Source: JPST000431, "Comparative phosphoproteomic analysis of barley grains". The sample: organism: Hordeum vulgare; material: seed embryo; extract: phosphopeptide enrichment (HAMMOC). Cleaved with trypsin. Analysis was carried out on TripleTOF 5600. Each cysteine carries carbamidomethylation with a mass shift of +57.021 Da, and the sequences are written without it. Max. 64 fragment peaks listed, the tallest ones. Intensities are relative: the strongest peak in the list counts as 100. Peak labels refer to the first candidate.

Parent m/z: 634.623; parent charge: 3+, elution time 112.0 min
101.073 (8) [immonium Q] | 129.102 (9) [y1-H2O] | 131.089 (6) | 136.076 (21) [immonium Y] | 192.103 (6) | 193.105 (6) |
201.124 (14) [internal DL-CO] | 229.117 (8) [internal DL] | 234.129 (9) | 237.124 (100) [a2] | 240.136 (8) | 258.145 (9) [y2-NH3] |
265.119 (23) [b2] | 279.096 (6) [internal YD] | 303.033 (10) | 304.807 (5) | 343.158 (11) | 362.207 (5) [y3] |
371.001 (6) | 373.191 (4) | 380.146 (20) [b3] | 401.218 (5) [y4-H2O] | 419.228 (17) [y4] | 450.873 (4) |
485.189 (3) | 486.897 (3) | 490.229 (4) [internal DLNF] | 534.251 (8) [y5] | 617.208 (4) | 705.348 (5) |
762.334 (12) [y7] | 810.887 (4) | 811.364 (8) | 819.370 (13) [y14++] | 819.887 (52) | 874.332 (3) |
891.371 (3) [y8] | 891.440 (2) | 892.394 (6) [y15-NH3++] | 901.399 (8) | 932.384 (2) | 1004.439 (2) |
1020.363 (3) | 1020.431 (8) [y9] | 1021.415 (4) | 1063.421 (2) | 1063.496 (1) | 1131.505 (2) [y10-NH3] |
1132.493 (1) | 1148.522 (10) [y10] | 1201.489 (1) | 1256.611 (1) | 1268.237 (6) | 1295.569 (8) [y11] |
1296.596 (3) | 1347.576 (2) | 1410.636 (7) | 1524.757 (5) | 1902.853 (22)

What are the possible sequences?
TYDLNFKEENNDGSQK
Estimated probability: 99%

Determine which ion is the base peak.
m/z 237.124 is due to a2, that is, the first 2 residues (TY), charge 1+, minus CO.

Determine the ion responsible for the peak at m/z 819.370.
Peak at m/z 819.370, assigned y14++: the last 14 residues (DLNFKEENNDGSQK), charge 2+.

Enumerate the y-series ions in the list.
y3, y4, y5, y7, y8, y9, y10, y11 and y14.

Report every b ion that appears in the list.
b2 and b3.